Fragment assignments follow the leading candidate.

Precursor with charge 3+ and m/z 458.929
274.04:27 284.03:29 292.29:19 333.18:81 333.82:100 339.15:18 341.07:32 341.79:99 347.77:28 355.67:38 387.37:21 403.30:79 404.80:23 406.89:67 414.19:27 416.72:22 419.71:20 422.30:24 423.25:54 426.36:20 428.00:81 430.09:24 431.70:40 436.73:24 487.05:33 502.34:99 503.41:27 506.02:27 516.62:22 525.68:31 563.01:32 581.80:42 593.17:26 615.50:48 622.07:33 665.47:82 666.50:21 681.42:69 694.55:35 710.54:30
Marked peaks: y2 = 274.04; y3 = 403.30; y4 = 502.34; y5 = 665.47; y5++ = 333.18; y9++ = 581.80; b6 = 710.54; b6++ = 355.67; b8++ = 487.05; y4 iso1 = 503.41; y5 iso1 = 666.50
Peptide call: VLRDP[Oxidation]IYVEVR (fair, 70%)

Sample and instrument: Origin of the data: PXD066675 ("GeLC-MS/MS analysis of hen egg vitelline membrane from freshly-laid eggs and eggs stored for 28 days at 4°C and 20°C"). The origin of the sample is Gallus gallus. The sample: strain: Lohmann Tradition laying hens; material: egg vitelline membrane; time: 28 days storage; treatment: storage at 20 °C. The enzyme used for digestion was trypsin. Instrument: LTQ Orbitrap Velos. Fragments were measured at unit resolution, so match them within 0.5 m/z.